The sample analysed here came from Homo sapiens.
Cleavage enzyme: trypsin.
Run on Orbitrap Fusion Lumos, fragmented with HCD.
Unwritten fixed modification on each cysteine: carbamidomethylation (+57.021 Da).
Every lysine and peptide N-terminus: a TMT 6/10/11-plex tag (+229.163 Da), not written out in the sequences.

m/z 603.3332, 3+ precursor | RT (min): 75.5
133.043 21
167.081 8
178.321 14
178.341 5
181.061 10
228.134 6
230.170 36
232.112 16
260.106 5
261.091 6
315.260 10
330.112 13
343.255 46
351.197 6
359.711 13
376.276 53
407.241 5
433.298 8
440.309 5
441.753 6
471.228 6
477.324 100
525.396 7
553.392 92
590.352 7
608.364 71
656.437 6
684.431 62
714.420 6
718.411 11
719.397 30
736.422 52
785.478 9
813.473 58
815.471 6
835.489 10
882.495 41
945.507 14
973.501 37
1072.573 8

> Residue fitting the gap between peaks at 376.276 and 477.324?
Subtraction gives 101.048, which matches the residue mass of threonine (T) (101.048).

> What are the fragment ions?
immonium C(cam) = 133.043; VQ internal = 228.134; intact tag = 230.170; CV-28 internal = 232.112; CV internal = 260.106; ME internal = 261.091; a1 = 315.260; b1 = 343.255; y4-18^2 = 359.711; y1 = 376.276; b2 = 440.309; PLME internal = 471.228; y2 = 477.324; a3 = 525.396; b3 = 553.392; y3-18 = 590.352; y3 = 608.364; a4 = 656.437; b4 = 684.431; y4-18 = 718.411; y4-17 = 719.397; y4 = 736.422; a5 = 785.478; b5 = 813.473; y5 = 835.489; a6 = 945.507; b6 = 973.501; b7 = 1072.573

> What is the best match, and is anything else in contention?
LPLMECVQMTK [confident]

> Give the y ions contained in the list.
y1, y2, y3, y4 and y5.

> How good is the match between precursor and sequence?
Calculated m/z 603.3343 implies an error of -1.9 ppm.

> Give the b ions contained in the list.
b1, b2, b3, b4, b5, b6 and b7.

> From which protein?
ATP-dependent 6-phosphofructokinase, liver type (PFKL, P17858), residues 346 to 356.